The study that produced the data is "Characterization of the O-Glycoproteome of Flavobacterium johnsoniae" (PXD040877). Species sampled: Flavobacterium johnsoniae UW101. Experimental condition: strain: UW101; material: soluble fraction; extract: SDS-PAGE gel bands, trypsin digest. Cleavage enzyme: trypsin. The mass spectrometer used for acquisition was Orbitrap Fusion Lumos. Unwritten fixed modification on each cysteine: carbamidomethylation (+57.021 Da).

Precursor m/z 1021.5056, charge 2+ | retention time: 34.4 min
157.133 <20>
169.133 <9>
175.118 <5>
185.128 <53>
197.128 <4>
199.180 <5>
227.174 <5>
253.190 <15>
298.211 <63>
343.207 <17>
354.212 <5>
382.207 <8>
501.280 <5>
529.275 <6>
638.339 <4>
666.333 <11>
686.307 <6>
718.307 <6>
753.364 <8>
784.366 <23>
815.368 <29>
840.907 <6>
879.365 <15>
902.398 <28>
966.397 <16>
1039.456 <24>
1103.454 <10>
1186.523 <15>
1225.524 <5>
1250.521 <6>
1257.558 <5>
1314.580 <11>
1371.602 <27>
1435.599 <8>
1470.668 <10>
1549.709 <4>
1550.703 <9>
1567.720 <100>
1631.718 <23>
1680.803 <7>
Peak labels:
- 175.118: y1
- 343.207: y3
- 879.365: y7
- 966.397: y8
- 1103.454: y9
- 1250.521: y10
- 1435.599: y13
- 718.307: y13++
- 1631.718: y15
- 185.128: b2
- 298.211: b3
- 815.368: y7-CH4SO
- 902.398: y8-CH4SO
- 1039.456: y9-CH4SO
- 1186.523: y10-CH4SO
- 1257.558: y11-CH4SO
- 1314.580: y12-CH4SO
- 1371.602: y13-CH4SO
- 686.307: y13-CH4SO++
- 1470.668: y14-CH4SO
- 1567.720: y15-CH4SO
- 1680.803: y16-CH4SO
- 157.133: a2
- 382.207: int. PVGGA
- 529.275: int. PVGGAF
Assignment: ALILPVGGAFHSPM(+15.99)M(+31.99)EPAR
ID confidence: 0.85
Other possibilities: another sequence or form 0.15
PTMs: oxidation on M14 and dioxidation on M15 | Elemental formula: C90H144N24O26S2 | Calculated mass: 2041.0125 Da | Intensity explained: 81% | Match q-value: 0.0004 | Taxon: Flavobacterium johnsoniae